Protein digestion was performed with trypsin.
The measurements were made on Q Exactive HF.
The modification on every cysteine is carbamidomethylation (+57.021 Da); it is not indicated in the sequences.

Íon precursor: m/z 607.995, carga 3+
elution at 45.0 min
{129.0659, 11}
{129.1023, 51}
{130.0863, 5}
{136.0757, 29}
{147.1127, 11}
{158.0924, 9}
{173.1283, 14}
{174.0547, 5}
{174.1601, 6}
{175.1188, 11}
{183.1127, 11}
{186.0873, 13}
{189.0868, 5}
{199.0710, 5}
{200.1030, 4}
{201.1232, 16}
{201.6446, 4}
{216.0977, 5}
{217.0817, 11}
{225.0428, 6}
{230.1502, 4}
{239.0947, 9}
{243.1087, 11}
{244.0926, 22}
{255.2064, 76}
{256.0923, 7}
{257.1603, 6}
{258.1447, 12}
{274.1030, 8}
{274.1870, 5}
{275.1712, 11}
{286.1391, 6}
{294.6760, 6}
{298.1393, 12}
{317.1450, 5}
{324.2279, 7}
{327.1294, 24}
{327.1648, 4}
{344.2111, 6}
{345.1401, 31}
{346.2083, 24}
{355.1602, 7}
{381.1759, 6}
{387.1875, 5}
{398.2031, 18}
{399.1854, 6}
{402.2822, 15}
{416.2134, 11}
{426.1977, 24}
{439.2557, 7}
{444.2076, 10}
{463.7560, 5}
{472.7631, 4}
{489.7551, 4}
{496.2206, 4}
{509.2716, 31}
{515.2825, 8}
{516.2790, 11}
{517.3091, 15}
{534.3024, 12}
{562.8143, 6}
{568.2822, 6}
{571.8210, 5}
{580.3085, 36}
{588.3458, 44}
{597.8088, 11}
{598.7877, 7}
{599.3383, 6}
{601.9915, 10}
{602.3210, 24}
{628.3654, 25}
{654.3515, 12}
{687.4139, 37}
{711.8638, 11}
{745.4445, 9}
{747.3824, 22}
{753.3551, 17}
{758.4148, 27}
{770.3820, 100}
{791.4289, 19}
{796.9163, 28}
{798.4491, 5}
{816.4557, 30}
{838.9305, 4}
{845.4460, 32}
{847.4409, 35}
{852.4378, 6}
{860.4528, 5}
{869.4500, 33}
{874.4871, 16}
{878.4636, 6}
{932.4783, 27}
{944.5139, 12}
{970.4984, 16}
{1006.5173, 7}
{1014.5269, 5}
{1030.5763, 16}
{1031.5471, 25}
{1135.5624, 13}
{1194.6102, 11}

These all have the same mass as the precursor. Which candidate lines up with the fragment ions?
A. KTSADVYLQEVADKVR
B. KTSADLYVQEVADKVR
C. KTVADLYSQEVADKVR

Option C. Matches (b and y ions) = 20 for A, 19 for B and 30 for C.

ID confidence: 0.99
Explained peaks: 136.0757 -> imm. Y; 158.0924 -> y1-NH3; 175.1188 -> y1; 201.6446 -> y3++; 230.1502 -> b2; 257.1603 -> y2-NH3; 258.1447 -> b5++; 274.1870 -> y2; 286.1391 -> internal VAD; 294.6760 -> y5++; 327.1294 -> internal SQE-H2O; 344.2111 -> y6++; 345.1401 -> internal SQE; 387.1875 -> internal TVAD; 402.2822 -> y3; 444.2076 -> internal SQEV; 463.7560 -> y8-H2O++; 472.7631 -> y8++; 515.2825 -> b5; 516.2790 -> y9++; 517.3091 -> y4; 568.2822 -> b10++; 588.3458 -> y5; 597.8088 -> y10++; 601.9915 -> precursor-H2O+++; 602.3210 -> precursor-NH3+++; 628.3654 -> b6; 654.3515 -> y11++; 687.4139 -> y6; 711.8638 -> y12++; 747.3824 -> y13++; 791.4289 -> b7; 796.9163 -> y14++; 798.4491 -> y7-H2O; 816.4557 -> y7; 838.9305 -> y15-NH3++; 847.4409 -> y15++; 860.4528 -> b8-H2O; 878.4636 -> b8; 944.5139 -> y8; 1006.5173 -> b9; 1014.5269 -> y9-NH3; 1031.5471 -> y9; 1135.5624 -> b10; 1194.6102 -> y10